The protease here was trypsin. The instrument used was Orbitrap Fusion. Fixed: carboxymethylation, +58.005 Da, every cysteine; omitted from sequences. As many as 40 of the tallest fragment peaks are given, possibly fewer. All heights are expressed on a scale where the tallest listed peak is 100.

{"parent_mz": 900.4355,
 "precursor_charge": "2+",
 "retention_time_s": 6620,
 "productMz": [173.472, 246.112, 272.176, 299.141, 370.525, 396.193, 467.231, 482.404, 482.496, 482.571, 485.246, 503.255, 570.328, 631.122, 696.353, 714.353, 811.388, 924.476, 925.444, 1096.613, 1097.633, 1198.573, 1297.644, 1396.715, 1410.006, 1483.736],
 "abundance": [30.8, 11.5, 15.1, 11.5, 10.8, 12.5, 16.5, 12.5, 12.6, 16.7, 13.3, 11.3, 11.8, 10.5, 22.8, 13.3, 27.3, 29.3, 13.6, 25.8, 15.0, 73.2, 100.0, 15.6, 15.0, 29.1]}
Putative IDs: {"SGTASVVCLLN[Deamidated]NFYPR": "95%"}
PTMs: deamidation on N11
Molecular formula: C79H122N20O26S
Calculated mass: 1798.8560 Da
Precursor error: +0.3 ppm
Intensity explained: 62%
Bonds covered: 9 of 15
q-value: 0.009
Precursor neutral mass: 1798.856 Da
What each peak is: b3 (246.11) | y2 (272.18) | b4-H2O (299.14) | b6-H2O (485.25) | b6 (503.26) | y5 (696.35) | y6 (811.39) | y7 (924.48) | y9 (1198.57) | y10 (1297.64) | y11 (1396.72) | y12 (1483.74)